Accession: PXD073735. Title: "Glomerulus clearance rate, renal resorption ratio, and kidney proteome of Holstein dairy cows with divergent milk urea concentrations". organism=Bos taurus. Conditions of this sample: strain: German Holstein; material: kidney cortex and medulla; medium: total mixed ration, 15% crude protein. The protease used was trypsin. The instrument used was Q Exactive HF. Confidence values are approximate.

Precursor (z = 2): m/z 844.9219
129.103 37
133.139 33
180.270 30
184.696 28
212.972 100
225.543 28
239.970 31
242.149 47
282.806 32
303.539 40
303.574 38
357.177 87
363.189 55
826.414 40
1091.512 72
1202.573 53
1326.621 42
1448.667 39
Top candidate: LQDIQGEKDALDSEK
Match probability: 0.90
Modifications: none
Molecular formula: C70H117N19O29
Monoisotopic mass: 1687.8265 Da
Matched intensity: 42%
Bond coverage: 4 of 14
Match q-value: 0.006
Protein: Diaphanous related formin 1 (DIAPH1, A0ABI0NVG4)
Residues: 512-526
Neutral mass: 1687.829 Da
Annotated peaks:
y1-H2O	129.103
b2	242.149
b3	357.177
y3	363.189
y10	1091.512
y11-NH3	1202.573